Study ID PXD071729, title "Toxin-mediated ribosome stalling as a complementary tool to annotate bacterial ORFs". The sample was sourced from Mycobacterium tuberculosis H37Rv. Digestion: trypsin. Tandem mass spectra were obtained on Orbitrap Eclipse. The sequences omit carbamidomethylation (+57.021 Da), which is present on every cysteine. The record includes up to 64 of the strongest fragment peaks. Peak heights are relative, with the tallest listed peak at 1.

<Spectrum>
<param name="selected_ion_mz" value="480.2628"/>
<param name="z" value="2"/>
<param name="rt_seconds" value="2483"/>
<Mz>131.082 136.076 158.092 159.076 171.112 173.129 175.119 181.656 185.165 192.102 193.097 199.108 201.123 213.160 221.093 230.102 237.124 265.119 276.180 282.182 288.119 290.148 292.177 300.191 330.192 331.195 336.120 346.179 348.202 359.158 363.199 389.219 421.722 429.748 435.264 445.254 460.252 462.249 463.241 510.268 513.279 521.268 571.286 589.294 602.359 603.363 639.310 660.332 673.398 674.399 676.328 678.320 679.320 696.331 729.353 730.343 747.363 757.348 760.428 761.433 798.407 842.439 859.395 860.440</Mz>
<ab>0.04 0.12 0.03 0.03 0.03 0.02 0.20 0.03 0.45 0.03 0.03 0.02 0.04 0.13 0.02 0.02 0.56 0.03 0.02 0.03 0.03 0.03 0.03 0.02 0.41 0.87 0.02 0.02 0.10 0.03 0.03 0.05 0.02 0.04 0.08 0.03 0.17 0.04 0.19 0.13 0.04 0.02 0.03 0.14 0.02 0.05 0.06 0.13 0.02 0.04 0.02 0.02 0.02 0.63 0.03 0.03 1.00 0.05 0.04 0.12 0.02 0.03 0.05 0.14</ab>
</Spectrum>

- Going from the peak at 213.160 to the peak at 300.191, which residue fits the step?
  That is a gap of 87.031, so it matches serine (S) (residue mass 87.032).

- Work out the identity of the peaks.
  y_1 +R	175.119
y_2 +D	290.148
y_3 +V	389.219
y_4 +A	460.252
y_5 +E	589.294
y_6 +A	660.332
y_7 +S	747.363
y_8 +L	860.440
b_2 +VL	213.160
b_3 +S	300.191
y_1-NH3	158.092
y_5-H2O	571.286
y_7-H2O	729.353
y_7-NH3	730.343
y_8-H2O	842.439
y_8-H2O(2+)	421.722
b_3-H2O	282.182
a_2	185.165
internal-SAE	288.119
internal-SAEA	359.158

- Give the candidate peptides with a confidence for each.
  VLSAEAVDR
Match confidence: 0.99
Probably co-isolated: TYGEFSTR/2 at m/z 480.73, with b_2 265.119, y_3 363.199, y_4 510.268, y_5 639.310, y_6 696.331, y_7 859.395